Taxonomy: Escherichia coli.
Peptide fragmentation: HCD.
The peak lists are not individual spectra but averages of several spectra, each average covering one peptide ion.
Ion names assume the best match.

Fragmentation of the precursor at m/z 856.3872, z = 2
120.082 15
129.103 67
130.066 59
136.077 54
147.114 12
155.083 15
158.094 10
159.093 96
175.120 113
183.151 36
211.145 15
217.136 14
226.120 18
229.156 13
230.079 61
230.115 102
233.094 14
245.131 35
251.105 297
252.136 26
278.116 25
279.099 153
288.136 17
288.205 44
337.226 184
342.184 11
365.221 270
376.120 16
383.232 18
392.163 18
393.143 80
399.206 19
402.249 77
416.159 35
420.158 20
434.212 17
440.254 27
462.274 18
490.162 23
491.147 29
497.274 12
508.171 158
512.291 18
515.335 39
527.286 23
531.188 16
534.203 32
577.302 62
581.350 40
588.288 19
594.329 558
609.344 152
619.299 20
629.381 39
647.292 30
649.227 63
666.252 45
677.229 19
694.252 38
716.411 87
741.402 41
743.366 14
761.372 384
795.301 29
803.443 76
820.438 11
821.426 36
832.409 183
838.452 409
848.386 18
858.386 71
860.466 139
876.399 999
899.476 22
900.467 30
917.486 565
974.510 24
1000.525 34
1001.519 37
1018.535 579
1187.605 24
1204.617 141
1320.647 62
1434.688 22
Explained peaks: {"136.077": "Imm-Y", "158.094": "y1-NH3", "159.093": "Imm-W", "175.120": "y1", "230.079": "int ND", "251.105": "a2", "278.116": "int YN", "279.099": "b2", "288.136": "int WT", "288.205": "y2", "342.184": "int NLN", "376.120": "b3-NH3", "393.143": "b3", "402.249": "y3", "416.159": "int NDW", "490.162": "b4-H2O", "491.147": "b4-NH3", "508.171": "b4", "515.335": "y4", "629.381": "y5", "666.252": "a5", "677.229": "b5-NH3", "694.252": "b5", "716.411": "y6", "795.301": "b6", "803.443": "y7", "860.466": "y8", "899.476": "y9-H2O", "900.467": "y9-NH3", "917.486": "y9", "1000.525": "y10-H2O", "1001.519": "y10-H2O isotope", "1018.535": "y10", "1204.617": "y11"}
Top hit: DYNDWTGGSSNLNIR
Estimated probability: 99%
Close rivals: n/a
Calculated monoisotopic mass: 1710.7598 Da; Matched intensity: 42%; Cleavages seen: 13 of 14; Residues the ladder does not order: D1-Y2